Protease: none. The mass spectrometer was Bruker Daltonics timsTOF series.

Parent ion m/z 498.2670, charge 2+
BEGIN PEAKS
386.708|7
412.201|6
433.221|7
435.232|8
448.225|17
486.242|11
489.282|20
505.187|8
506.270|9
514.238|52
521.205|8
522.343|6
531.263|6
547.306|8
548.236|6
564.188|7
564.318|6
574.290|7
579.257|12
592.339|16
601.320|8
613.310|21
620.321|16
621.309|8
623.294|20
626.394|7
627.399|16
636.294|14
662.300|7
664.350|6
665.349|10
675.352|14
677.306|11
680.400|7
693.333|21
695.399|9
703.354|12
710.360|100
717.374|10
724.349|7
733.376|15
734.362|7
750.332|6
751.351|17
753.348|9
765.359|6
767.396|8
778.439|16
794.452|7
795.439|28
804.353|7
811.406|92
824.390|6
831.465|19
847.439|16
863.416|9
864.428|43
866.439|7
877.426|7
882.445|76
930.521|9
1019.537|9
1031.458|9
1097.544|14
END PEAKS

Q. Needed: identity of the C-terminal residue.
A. Leucine or isoleucine, i.e. L/I.

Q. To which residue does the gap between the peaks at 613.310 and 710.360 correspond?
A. Observed 97.050, residue mass 97.053, matched to proline (P).

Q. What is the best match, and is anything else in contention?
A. IATPVHNML
Confidence in the match: 0.99
Other possibilities: n/a

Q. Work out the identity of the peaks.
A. 710.360 = y6, 811.406 = y7, 882.445 = y8, 514.238 = y4, 864.428 = b8, 693.333 = y6-17, 613.310 = y5, 448.225 = int. PVHN, 579.257 = int. PVHNM, 435.232 = int. TPVH, 433.221 = y8-17(2+)

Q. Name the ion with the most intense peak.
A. m/z 710.360 corresponds to y6, i.e. the last 6 residues (PVHNML), charge 1+.

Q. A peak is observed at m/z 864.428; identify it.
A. The ion b8 gives the peak at m/z 864.428; it corresponds to the first 8 residues (IATPVHNM), charge 1+.

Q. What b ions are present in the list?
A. b8.